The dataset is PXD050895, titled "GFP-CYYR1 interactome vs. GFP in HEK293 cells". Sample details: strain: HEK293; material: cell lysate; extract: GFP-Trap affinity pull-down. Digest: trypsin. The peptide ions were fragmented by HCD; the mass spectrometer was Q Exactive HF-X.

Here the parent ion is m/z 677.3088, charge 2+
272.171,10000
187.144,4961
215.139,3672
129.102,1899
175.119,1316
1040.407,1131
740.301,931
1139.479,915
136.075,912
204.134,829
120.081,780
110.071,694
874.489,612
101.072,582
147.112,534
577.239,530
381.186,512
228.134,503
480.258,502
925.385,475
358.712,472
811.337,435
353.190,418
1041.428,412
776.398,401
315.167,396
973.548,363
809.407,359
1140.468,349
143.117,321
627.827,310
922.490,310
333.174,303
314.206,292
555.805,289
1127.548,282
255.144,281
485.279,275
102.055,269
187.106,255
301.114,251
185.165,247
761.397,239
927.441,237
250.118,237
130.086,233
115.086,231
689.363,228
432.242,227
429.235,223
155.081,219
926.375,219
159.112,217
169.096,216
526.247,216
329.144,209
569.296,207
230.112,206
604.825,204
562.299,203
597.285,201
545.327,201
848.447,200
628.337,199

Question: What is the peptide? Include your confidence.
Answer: TLVDNAYSCDPR
Match confidence: 99%

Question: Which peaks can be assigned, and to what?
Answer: 136.08 imm Y, 175.12 y1, 187.14 a2, 215.14 b2, 255.14 y2-NH3, 272.17 y2, 301.11 internal DNA, 314.21 b3, 329.14 internal VDN, 429.24 b4, 526.25 b5-NH3, 577.24 y5, 597.29 b6-NH3, 740.30 y6, 811.34 y7, 925.39 y8, 1040.41 y9, 1139.48 y10

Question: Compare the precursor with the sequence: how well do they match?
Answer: Calculated m/z 677.3088 implies an error of 0.0 ppm.

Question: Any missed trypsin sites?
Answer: None present.

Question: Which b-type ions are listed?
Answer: b2, b3 and b4.